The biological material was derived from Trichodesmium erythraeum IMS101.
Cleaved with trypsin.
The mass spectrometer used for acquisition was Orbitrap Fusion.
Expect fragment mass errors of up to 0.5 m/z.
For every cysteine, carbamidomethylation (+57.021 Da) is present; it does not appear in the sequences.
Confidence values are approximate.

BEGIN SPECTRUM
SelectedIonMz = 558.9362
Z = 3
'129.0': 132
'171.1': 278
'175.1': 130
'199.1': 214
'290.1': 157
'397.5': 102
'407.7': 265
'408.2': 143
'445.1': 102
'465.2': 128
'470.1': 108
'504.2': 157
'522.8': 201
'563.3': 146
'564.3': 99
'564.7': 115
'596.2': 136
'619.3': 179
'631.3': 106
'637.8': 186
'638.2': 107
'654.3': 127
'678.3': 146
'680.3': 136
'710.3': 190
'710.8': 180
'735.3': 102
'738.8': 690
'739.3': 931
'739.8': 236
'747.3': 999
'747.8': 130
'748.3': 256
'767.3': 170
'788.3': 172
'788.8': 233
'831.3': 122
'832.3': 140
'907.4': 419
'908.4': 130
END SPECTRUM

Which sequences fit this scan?
AAILDM[+15.9949]HCPSSSTIR (prob. 0.99)

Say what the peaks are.
175.1  y1
465.2  b8^2+
504.2  b9-H2O^2+
522.8  y9^2+
563.3  y5
596.2  y10^2+
631.3  b6
654.3  y11^2+
710.3  y12^2+
747.3  y7
767.3  y13^2+
907.4  y8
908.4  y8 isotope

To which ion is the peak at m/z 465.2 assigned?
At m/z 465.2: b8^2+, corresponding to the first 8 residues (AAILDMHC), charge 2+.

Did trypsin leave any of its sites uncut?
No site was missed.